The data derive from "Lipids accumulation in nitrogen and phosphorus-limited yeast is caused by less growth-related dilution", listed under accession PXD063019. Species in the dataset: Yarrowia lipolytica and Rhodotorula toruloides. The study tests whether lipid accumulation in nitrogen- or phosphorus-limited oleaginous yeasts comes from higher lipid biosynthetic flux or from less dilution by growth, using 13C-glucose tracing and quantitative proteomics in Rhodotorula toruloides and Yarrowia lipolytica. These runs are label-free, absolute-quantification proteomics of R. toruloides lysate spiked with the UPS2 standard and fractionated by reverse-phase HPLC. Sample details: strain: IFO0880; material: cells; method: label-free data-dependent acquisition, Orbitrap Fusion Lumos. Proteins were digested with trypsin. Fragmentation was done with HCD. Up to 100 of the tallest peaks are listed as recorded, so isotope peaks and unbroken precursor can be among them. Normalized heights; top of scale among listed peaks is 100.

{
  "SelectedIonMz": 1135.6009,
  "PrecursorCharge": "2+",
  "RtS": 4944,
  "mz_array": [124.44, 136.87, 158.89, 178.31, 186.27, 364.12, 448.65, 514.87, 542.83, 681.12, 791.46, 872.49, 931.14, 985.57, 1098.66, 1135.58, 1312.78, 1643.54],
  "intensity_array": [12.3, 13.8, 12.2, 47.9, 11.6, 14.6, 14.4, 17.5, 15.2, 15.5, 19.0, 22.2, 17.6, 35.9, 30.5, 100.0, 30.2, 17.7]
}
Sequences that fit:
* AEGVTDEQQTLILQLQQVTR: low
Measured neutral mass: 2269.187 Da
Identified fragments:
  872.49 y7
  985.57 y8
  1098.66 y9
  1312.78 y11